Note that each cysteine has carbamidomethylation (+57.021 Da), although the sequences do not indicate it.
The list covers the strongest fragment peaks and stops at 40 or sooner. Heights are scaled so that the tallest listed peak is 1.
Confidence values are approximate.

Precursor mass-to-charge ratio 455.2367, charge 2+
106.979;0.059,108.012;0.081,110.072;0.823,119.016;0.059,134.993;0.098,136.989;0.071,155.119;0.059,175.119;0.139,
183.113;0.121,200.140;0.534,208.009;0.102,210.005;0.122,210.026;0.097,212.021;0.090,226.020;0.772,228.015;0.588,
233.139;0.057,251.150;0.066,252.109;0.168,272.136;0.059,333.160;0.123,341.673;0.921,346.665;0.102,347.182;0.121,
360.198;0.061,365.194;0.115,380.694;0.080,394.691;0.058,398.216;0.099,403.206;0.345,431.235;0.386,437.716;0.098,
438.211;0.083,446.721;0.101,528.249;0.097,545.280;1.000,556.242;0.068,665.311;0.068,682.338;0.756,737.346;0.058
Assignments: 110.07 imm(H); 175.12 y1+; 200.14 a2+; 251.15 int LH; 252.11 int HN; 272.14 y2-NH3+; 333.16 y6-NH3++; 341.67 y6++; 347.18 b3-H2O+; 360.20 y3+; 365.19 b3+; 398.22 y7++; 431.24 y4+; 446.72 parent-NH3++; 528.25 y5-NH3+; 545.28 y5+; 665.31 y6-NH3+; 682.34 y6+
Likeliest peptide: NLHNAANR, high
PTMs: none
Molecular formula: C36H60N16O12
Error: +1.3 ppm
Backbone bonds with an ion: 6 of 7
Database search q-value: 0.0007
Measured neutral mass: 908.459 Da
Stretches of unproven order: A6-N7

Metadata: Protease used: trypsin. The spectra come from Q Exactive, and fragmentation was by HCD.